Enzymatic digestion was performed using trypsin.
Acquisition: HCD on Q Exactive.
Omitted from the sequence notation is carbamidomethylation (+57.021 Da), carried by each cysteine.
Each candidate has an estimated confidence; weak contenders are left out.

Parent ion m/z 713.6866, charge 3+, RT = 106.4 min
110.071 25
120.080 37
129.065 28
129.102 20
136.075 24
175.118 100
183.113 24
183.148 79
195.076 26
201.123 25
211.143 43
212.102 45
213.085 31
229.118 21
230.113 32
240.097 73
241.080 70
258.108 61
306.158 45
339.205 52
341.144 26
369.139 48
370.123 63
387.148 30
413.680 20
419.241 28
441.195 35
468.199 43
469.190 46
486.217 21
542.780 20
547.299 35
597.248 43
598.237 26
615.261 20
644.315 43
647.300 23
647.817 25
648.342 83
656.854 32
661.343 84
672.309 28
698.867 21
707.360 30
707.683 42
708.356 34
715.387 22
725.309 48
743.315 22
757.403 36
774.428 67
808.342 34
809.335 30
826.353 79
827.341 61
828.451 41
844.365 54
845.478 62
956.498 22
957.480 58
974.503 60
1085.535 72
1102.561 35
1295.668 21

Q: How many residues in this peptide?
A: Residues: 18.

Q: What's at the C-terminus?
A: R, that is, arginine.

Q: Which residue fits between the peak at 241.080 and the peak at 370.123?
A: The match is glutamate (E): gap 129.043, residue mass 129.043.

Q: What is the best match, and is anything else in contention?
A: [Gln->pyro-Glu]-QEEVEQTPLQEALNQLMR (strong, 90%)

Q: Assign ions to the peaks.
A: 175.118 y1; 306.158 y2; 419.241 y3; 547.299 y4; 661.343 y5; 774.428 y6; 974.503 y8; 1102.561 y9; 656.854 y11(2+); 241.080 b2; 370.123 b3; 469.190 b4; 598.237 b5; 827.341 b7; 644.315 y5-17; 757.403 y6-17; 956.498 y8-18; 957.480 y8-17; 1085.535 y9-17; 542.780 y9-18(2+); 1295.668 y11-17; 648.342 y11-17(2+); 698.867 y12-17(2+); 809.335 b7-18; 213.085 a2; 441.195 a4; 707.683 precursor-18(3+); 183.148 int(PL-28); 201.123 int(EV-28); 211.143 int(PL); 212.102 int(QT-18); 229.118 int(EV); 230.113 int(QT); 240.097 int(EQ-18); 258.108 int(EQ); 486.217 int(EVEQ)

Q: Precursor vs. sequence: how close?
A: Error in ppm: +3.1 (calculated m/z 713.6844).

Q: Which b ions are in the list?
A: b2, b3, b4, b5 and b7.

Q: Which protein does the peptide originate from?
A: Bromodomain-containing protein 7 (BRD7, Q9NPI1), residues 128 to 145.